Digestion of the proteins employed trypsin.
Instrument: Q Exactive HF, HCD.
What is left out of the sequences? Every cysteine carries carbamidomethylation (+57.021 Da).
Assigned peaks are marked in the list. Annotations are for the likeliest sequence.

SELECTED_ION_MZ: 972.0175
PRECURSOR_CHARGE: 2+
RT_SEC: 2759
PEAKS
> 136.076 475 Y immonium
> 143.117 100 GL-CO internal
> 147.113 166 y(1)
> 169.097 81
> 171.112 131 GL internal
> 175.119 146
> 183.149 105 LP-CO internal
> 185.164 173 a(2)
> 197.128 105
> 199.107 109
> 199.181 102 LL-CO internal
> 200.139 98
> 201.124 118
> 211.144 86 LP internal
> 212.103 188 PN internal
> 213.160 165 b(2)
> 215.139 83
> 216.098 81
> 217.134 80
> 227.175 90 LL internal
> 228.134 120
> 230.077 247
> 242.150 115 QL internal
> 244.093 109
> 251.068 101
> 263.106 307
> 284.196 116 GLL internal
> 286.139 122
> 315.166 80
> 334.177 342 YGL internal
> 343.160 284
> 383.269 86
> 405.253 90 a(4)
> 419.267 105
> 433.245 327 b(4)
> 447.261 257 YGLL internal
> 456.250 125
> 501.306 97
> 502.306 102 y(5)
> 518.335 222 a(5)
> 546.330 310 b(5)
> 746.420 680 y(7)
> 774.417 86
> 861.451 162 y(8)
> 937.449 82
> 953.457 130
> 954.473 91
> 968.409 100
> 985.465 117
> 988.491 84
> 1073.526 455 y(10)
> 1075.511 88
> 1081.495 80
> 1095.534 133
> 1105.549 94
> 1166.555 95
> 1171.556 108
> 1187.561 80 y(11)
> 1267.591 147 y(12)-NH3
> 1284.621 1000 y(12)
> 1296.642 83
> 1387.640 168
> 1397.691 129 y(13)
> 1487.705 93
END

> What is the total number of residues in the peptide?
18 residues long.

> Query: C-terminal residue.
Lysine (K).

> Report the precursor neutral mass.
The calculation (m/z − 1.00728) × 2 returns 1942.020 Da.

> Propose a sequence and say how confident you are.
IVYGLLPNPDDPFGQLGK (0.99)

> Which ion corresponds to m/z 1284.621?
You are looking at y(12) at m/z 1284.621, which corresponds to the last 12 residues (PNPDDPFGQLGK), charge 1+.

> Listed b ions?
b2, b4 and b5.

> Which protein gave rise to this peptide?
Uncharacterized protein (pdam_00016478, A0A3M6TUU8, Pocillopora damicornis), residues 408 to 425 (shared; other genes: 1).

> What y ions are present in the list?
y1, y5, y7, y8, y10, y11, y12 and y13.